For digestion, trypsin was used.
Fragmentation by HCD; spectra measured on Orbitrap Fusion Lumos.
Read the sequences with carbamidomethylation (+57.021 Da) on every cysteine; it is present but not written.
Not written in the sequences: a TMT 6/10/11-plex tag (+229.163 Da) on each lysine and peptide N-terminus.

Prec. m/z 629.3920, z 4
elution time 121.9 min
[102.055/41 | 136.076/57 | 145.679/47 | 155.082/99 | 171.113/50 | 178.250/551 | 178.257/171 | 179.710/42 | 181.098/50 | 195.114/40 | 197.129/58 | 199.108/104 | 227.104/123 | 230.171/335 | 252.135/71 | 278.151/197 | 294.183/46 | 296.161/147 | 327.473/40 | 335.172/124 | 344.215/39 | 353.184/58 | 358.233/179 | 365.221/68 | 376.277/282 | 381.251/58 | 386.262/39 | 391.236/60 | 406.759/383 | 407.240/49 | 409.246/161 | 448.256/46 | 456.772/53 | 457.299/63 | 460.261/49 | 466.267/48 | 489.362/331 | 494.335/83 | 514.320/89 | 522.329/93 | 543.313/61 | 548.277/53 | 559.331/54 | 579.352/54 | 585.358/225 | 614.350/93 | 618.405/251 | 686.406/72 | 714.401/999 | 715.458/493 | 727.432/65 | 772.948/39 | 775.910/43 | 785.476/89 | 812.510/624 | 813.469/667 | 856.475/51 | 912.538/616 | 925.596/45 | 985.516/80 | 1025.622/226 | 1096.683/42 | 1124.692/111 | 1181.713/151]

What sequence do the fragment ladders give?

The neutral mass calculated from the precursor m/z 629.3920 and charge 4+ is 2513.539 Da.

y series (read from the C-terminus; start 19.018, water plus a proton):
y1 376.277: +357.259 = K(+229.16)
y2 489.362: +113.085 = L/I
y3 618.405: +129.043 = E
y4 715.458: +97.053 = P
y5 812.510: +97.052 = P
y6 925.596: +113.086 = L/I
From the last y ion up to MH+: 1588.95 = an unresolved gap

b series from the N-terminal end, starting value H+ (1.007):
b1 344.215: +343.208 = N with the terminal +229.16
b2 457.299: +113.084 = L/I
b3 514.320: +57.021 = G
b4 585.358: +71.038 = A
b5 714.401: +129.043 = E
b6 813.469: +99.068 = V
b7 912.538: +99.069 = V
b8 1025.622: +113.084 = L/I
b9 1124.692: +99.070 = V
b10 1181.713: +57.021 = G

Across the two ladders, b 1181.713 to the complement of y 925.596: 408.24 = an unresolved gap

Reading, N- to C-terminus: NLGAEVVLVG<gap 408.24>LPPELK (unresolved stretches are given as masses). Each L may be isoleucine.

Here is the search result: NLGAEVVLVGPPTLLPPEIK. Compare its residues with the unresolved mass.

PPTL weighs 408.237, for the gap of 408.24.
Peptide mass: 2513.524 Da (calculated).

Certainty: near certain
Fragment assignments: b5 714.40; b6 813.47; y5 812.51; b7 912.54; y4 715.46; y5(2+) 406.76; cleaved tag 230.17; y2 489.36; y1 376.28; y3 618.41; b8 1025.62; b4 585.36; PPT-H2O internal 278.15; y4(2+) 358.23; PPTL internal 409.25; b10 1181.71; PPT internal 296.16; PE internal 227.10; b9 1124.69; PT internal 199.11; GP internal 155.08; PPTLL internal 522.33; b3 514.32; a6 785.48; a5 686.41; GPP internal 252.14; b2 457.30; GPPT internal 353.18; LG internal 171.11; PT-H2O internal 181.10; y6 925.60; imm E 102.06; PP internal 195.11; b1 344.22